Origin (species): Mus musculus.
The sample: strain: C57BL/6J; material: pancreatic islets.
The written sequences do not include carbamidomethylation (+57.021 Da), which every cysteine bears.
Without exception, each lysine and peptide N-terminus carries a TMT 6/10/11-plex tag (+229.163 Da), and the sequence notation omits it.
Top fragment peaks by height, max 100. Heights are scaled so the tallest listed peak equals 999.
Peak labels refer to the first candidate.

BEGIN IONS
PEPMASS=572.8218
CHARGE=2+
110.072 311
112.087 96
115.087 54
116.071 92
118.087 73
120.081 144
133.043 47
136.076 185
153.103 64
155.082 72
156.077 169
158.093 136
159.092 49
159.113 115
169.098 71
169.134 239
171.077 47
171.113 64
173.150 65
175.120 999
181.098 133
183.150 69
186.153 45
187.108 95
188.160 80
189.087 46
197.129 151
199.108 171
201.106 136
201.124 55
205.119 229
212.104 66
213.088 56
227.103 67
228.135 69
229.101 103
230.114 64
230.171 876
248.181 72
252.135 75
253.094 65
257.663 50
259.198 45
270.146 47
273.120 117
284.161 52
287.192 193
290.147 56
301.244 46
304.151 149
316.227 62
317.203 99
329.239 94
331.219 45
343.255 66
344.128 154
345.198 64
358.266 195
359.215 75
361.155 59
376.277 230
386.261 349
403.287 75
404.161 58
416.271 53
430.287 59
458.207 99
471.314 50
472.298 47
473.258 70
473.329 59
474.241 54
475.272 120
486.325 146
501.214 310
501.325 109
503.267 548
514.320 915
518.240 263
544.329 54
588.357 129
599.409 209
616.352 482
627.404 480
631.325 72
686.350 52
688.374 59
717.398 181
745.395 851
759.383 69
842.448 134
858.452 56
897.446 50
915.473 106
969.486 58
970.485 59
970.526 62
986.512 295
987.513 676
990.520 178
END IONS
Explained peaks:
175.120	y1 +R
290.147	y2 +N[+0.9840]
518.240	y4 +PM
631.325	y5 +L
759.383	y6 +Q
858.452	y7 +V
287.192	b1 +G
386.261	b2 +V
514.320	b3 +Q
627.404	b4 +L
970.526	b7 +PMN[+0.9840]
158.093	y1-NH3
273.120	y2-NH3
404.161	y3-NH3
501.214	y4-NH3
259.198	a1
358.266	a2
486.325	a3
599.409	a4
344.128	int. PMN[+0.9840]
112.087	imm R-NH3
230.171	whole tag
Possible sequences:
1. GVQLPMN[+0.9840]R (99%)
Calculated monoisotopic mass: 1143.6273 Da | Error: +1.5 ppm | Backbone bonds with an ion: 6 of 7 | Measured neutral mass: 1143.629 Da | Residues the ladder does not order: P5-M6